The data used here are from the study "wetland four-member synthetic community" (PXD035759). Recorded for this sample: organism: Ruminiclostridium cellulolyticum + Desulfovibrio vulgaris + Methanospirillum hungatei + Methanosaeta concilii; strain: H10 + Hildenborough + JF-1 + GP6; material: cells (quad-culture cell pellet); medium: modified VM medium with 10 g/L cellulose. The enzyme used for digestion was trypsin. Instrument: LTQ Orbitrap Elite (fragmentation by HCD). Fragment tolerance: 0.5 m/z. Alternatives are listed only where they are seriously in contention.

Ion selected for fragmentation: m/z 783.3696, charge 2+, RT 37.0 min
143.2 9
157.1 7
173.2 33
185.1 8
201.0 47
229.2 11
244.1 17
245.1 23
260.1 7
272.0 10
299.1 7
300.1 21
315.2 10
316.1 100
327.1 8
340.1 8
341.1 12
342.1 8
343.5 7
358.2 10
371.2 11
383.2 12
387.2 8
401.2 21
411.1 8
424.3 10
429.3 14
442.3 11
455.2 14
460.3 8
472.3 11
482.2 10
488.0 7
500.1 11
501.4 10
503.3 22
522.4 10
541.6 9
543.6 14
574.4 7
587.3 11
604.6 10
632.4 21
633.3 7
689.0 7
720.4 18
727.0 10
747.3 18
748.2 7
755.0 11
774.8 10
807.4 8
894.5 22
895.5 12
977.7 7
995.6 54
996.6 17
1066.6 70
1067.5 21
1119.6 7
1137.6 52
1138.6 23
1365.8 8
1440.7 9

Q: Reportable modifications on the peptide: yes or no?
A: The answer is no.

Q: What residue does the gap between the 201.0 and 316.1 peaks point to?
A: Difference 115.1, in line with aspartate (D) (residue mass 115.0).

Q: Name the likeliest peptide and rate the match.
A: AEDLAATFDENEIK
Match confidence: 0.99
Lower-ranked matches: none close

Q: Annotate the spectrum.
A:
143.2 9 none
157.1 7 none
173.2 33 a2
185.1 8 none
201.0 47 b2
229.2 11 none
244.1 17 none
245.1 23 none
260.1 7 y2
272.0 10 none
299.1 7 b3-NH3
300.1 21 none
315.2 10 none
316.1 100 b3
327.1 8 none
340.1 8 none
341.1 12 none
342.1 8 none
343.5 7 none
358.2 10 none
371.2 11 y3-H2O
383.2 12 none
387.2 8 none
401.2 21 a4
411.1 8 none
424.3 10 none
429.3 14 b4
442.3 11 none
455.2 14 none
460.3 8 none
472.3 11 a5
482.2 10 b5-H2O
488.0 7 none
500.1 11 none
501.4 10 none
503.3 22 y4
522.4 10 none
541.6 9 none
543.6 14 none
574.4 7 none
587.3 11 none
604.6 10 none
632.4 21 y5
633.3 7 y5 iso1
689.0 7 none
720.4 18 none
727.0 10 none
747.3 18 y6
748.2 7 y6 iso1
755.0 11 none
774.8 10 none
807.4 8 none
894.5 22 y7
895.5 12 y7 iso1
977.7 7 none
995.6 54 y8
996.6 17 y8 iso1
1066.6 70 y9
1067.5 21 y9 iso1
1119.6 7 y10-H2O
1137.6 52 y10
1138.6 23 y10 iso1
1365.8 8 y12
1440.7 9 none

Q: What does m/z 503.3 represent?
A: The annotation at m/z 503.3 is y4, which stands for the last 4 residues (NEIK), charge 1+.